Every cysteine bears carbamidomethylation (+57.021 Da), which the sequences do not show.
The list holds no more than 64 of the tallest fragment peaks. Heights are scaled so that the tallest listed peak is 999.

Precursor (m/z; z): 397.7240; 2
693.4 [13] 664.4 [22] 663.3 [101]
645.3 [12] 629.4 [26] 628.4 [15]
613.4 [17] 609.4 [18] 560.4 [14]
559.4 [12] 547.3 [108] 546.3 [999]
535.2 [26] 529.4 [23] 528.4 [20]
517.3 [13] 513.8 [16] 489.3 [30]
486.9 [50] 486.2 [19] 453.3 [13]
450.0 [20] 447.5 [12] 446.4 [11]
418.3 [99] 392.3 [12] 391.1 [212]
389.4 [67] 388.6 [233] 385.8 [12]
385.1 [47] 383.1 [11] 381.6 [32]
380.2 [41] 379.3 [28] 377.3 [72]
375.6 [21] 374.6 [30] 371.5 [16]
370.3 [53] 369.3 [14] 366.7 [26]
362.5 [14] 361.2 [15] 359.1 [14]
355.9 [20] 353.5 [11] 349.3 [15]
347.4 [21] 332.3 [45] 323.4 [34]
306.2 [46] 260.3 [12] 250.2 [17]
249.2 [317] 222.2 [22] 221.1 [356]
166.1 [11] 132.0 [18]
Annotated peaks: y6 = 546.3, a2 = 221.1, b2 = 249.2, precursor-18(2+) = 388.6, y6 M+1 = 547.3, b7 = 663.3, y4 = 418.3, b4 = 377.3, b3 = 306.2, y5 = 489.3, b6 = 535.2, y6-17 = 529.4, b7 M+1 = 664.4
Call: TFGAGTKL, probability 99%
Formula: C36H59N9O11
Theoretical neutral mass: 793.4334 Da
Mass error: +0.1 ppm
Bonds covered: 5 of 7

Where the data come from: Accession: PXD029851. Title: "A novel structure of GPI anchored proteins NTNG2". The sample originates from Homo sapiens. Conditions of this sample: strain: Expi293F; material: purified protein from PI-PLC-released cell supernatant; genotype: transient expression of HA-NTNG2; extract: HA affinity purification, in-gel chymotrypsin digest. Protease: chymotrypsin. Instrument | LTQ Orbitrap Velos. Fragment masses are of low resolution, good to about 0.5 m/z.